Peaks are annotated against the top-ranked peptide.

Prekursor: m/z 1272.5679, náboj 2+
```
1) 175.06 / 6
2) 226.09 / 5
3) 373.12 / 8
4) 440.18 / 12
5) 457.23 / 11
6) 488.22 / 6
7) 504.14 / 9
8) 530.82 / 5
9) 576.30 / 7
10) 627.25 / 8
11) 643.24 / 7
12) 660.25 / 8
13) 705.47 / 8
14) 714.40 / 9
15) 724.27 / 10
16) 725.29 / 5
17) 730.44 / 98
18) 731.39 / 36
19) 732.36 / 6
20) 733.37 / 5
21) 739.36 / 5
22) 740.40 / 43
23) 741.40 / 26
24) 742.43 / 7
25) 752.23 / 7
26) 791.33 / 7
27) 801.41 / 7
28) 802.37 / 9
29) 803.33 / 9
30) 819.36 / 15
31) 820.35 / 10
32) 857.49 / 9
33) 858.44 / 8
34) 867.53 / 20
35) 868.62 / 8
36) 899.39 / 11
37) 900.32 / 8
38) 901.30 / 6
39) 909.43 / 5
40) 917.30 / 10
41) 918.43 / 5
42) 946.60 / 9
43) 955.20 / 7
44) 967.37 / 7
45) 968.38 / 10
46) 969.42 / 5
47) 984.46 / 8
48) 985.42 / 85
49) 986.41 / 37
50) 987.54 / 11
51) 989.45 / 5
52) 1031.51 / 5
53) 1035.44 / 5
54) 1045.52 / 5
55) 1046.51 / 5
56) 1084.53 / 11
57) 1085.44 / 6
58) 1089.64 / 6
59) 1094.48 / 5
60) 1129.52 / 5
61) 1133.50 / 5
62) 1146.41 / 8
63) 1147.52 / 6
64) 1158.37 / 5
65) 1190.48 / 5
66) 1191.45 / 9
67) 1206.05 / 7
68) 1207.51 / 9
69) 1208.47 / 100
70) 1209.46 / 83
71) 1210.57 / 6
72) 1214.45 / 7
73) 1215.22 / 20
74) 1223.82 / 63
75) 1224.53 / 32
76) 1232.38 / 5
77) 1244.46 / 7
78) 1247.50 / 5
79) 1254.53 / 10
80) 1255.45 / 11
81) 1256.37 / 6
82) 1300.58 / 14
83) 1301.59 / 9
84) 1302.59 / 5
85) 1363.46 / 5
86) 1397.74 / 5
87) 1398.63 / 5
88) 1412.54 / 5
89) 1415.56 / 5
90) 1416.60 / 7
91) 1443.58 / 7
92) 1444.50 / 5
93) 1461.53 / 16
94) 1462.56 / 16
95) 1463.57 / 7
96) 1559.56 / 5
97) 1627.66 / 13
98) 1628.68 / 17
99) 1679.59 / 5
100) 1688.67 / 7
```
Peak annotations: y_4 at 457.23, y_6 at 627.25, y_7 at 714.40, y_8 at 801.41, y_10 at 985.42, y_11 at 1084.53, y_13 at 1300.58, y_14 at 1415.56, y_16 at 1627.66, b_7 at 803.33, b_8 at 917.30, b_10 at 1129.52, b_11 at 1244.46, b_14 at 1559.56, y_4-NH3 at 440.18, y_10-H2O at 967.37, y_10-NH3 at 968.38, b_6-H3PO4 at 576.30, b_8-H3PO4 at 819.36, b_8-H2O at 899.39, b_10-H3PO4 at 1031.51, b_11-H3PO4 at 1146.41, b_13-NH3 at 1443.58, b_14-H3PO4 at 1461.53, a_15 at 1628.68, parent-H3PO4++ at 1223.82, b_8 13C at 918.43, y_10-NH3 13C at 969.42, y_10 13C at 986.41, y_11 13C at 1085.44, b_11-H3PO4 13C at 1147.52, y_13 13C at 1301.59, b_13-NH3 13C at 1444.50, b_14-H3PO4 13C at 1462.56
Interpretation: GK(+8.01)LS(+79.97)AEENPDDSEVPSSSGINSTK(+8.01) (99%)
Modifications: a heavy SILAC label on K2, phosphorylation on S4 and a heavy SILAC label on K24
Chemical formula: C87[13C]12H163N24[15N]4O47P
Precursor error: -1.4 ppm
Explained intensity: 36%
Cleavages seen: 10 of 23
Source protein: General transcription factor 3C polypeptide 3 (GTF3C3, Q9Y5Q9)
Organism: Homo sapiens
Measured neutral mass: 2543.121 Da
Order not fixed by the main ion series: G1-E7, P9-D10, S12-E13, P15-S16, G19-I20, N21-K24

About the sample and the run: Organism(s): Homo sapiens. The spectra were recorded on Orbitrap Fusion. Expect fragment mass errors of up to 0.5 m/z.